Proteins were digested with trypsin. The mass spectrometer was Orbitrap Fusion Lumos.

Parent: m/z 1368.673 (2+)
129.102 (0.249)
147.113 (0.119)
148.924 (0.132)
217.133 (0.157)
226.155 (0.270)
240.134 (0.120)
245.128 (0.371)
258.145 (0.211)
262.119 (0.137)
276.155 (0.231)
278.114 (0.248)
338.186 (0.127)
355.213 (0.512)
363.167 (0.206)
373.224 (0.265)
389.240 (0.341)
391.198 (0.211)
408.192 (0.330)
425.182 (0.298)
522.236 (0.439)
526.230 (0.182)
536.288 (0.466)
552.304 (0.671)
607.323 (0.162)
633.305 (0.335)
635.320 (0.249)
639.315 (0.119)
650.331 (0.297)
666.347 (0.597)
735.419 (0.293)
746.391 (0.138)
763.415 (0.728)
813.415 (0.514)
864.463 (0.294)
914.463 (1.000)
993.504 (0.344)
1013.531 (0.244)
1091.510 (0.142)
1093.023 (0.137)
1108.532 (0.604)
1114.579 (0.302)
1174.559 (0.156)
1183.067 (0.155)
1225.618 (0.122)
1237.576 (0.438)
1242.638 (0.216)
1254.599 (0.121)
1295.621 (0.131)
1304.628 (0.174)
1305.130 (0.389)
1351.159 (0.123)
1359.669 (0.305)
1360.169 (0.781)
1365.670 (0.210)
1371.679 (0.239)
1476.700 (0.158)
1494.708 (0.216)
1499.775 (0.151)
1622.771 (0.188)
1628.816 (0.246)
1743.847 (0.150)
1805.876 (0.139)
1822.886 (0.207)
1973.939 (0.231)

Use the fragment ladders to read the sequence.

A precursor at m/z 1368.673 with charge 2+ means a neutral mass of 2735.331 Da.

Reading from the C-terminal end, the y series starts at water plus a proton (19.018):
y1 147.113: +128.095 = K
y2 276.155: +129.042 = E
y3 389.240: +113.085 = L/I
y4 552.304: +163.064 = Y
y5 666.347: +114.043 = N
y6 813.415: +147.068 = F
y7 914.463: +101.048 = T
y8 1013.531: +99.068 = V
y9 1114.579: +101.048 = T
y10 1242.638: +128.059 = Q
y11 1371.679: +129.041 = E
y12 1499.775: +128.096 = K
y13 1628.816: +129.041 = E
y14 1743.847: +115.031 = D
y16 1973.939: +230.092 = a gap (could be E + T, or M + V, in either order)
MH+ - last y ion: 762.40 = unidentified residues

b-ion ladder, read starting at the N-terminus, from a single proton (1.007):
b2 226.155: +225.148 = a gap (could be K + P, in either order)
b3 373.224: +147.069 = F
b4 536.288: +163.064 = Y
b5 650.331: +114.043 = N
b6 763.415: +113.084 = L/I
b7 864.463: +101.048 = T
b8 993.504: +129.041 = E
b9 1108.532: +115.028 = D
b10 1237.576: +129.044 = E
b11 1365.670: +128.094 = K
b12 1494.708: +129.038 = E
b13 1622.771: +128.063 = Q
b15 1822.886: +200.115 = a gap (could be L/I + S, or T + V, in either order)

These steps get as far as (225.148 Da)FYNLTEDEKEQTVTFNYLEK, leaving the gaps open. L = Leu or Ile.

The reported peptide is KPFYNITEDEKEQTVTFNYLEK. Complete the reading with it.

KP weighs 225.148, for the gap of 225.148.
Whole peptide: calculated 2735.333 Da, measured 2735.331.

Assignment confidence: 0.99
Ions assigned: 129.102 y1-H2O, 147.113 y1, 217.133 PF-CO internal, 226.155 b2, 245.128 PF internal, 258.145 y2-H2O, 262.119 FN internal, 276.155 y2, 278.114 YN internal, 355.213 b3-H2O, 363.167 TFN internal, 373.224 b3, 389.240 y3, 391.198 YNI internal, 408.192 PFY internal, 425.182 FYN internal, 522.236 PFYN internal, 526.230 TFNY internal, 536.288 b4, 552.304 y4, 633.305 b5-NH3, 635.320 PFYNI internal, 650.331 b5, 666.347 y5, 735.419 a6, 746.391 b6-NH3, 763.415 b6, 813.415 y6, 864.463 b7, 914.463 y7, 993.504 b8, 1013.531 y8, 1091.510 b9-NH3, 1093.023 b18^2, 1108.532 b9, 1114.579 y9, 1174.559 b19^2, 1225.618 y10-NH3, 1237.576 b10, 1242.638 y10, 1295.621 b21^2, 1304.628 y21^2, 1305.130 y21^2 M+1, 1359.669 precursor-H2O^2, 1360.169 precursor-NH3^2, 1365.670 b11, 1371.679 y11, 1476.700 b12-H2O, 1494.708 b12, 1499.775 y12, 1622.771 b13, 1628.816 y13, 1743.847 y14, 1805.876 b15-NH3, 1822.886 b15, 1973.939 y16